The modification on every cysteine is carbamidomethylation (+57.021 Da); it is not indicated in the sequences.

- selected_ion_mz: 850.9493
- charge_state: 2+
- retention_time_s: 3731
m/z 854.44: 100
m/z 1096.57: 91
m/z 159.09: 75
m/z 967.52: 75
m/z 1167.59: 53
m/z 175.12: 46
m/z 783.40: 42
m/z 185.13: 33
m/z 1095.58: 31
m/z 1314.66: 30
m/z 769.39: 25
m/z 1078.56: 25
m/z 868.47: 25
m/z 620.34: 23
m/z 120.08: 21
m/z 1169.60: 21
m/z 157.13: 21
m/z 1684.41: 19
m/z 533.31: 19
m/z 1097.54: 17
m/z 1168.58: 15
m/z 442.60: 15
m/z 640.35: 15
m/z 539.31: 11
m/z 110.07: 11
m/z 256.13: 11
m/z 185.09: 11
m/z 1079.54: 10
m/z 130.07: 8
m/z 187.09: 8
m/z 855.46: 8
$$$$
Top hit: IATTFAELAYSGSLTR (confidence 99%)
Formula: C76H121N19O25; Precursor mass error: +3.5 ppm; Share of listed intensity explained: 68%; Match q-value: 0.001; Source protein: Dicarboxylate/amino acid:cation symporter (HMPREF9195_02032, A0AA87NQA9); Protein positions: 180-195; Specificity: one end was not made by the enzyme; Residues the ladder does not order: I1-A2, G12-T15
Assignments: 854.44: y8; 1096.57: y10; 967.52: y9; 1167.59: y11; 175.12: y1; 783.40: y7; 185.13: b2; 1314.66: y12; 1078.56: y10-H2O; 620.34: y6; 120.08: imm F; 1169.60: b11 M+1; 157.13: a2; 533.31: y5; 1168.58: b11; 1079.54: y10-NH3

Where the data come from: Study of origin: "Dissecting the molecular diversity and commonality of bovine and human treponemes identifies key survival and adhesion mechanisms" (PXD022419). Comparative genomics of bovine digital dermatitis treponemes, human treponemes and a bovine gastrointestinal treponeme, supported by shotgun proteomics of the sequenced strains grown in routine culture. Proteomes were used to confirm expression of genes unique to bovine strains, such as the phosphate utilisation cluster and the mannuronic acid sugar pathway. Enzymatic digestion was performed using trypsin. Analysis was carried out on Q Exactive.